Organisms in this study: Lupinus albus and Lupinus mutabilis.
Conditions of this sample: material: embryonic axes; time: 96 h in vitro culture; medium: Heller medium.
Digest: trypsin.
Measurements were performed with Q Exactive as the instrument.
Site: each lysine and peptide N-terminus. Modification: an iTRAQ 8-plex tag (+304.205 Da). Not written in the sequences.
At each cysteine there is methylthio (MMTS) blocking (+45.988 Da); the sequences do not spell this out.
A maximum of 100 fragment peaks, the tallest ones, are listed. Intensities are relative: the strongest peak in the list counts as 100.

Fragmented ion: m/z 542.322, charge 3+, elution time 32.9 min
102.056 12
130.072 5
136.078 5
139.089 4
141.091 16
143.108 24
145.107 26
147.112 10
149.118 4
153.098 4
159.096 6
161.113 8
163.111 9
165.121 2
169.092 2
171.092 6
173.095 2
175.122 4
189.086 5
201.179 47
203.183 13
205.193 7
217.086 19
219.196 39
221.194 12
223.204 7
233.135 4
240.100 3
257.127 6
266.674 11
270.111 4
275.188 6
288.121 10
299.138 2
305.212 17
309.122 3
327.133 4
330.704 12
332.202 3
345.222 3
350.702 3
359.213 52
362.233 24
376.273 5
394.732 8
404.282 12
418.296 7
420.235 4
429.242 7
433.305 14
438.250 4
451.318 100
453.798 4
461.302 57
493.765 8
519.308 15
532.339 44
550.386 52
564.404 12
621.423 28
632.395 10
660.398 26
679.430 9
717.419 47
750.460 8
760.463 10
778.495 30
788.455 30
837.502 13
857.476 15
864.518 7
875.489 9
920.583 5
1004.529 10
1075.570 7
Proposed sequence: GVAQGASEAVK
Chance of being right: 99%
Modified residues: only the fixed ones
Molecular formula: C56[13C]14H121N19[15N]2O22
Theoretical neutral mass: 1623.9405 Da
Explained peaks: [(102.056, "imm(E)"), (288.121, "internal-ASE"), (305.212, "whole tag"), (362.233, "b1"), (433.305, "a2"), (451.318, "y1"), (461.302, "b2"), (532.339, "b3"), (550.386, "y2"), (621.423, "y3"), (660.398, "b4"), (717.419, "b5"), (750.460, "y4"), (760.463, "a6"), (788.455, "b6"), (837.502, "y5"), (857.476, "b7-H2O"), (875.489, "b7"), (1004.529, "b8"), (1075.570, "b9")]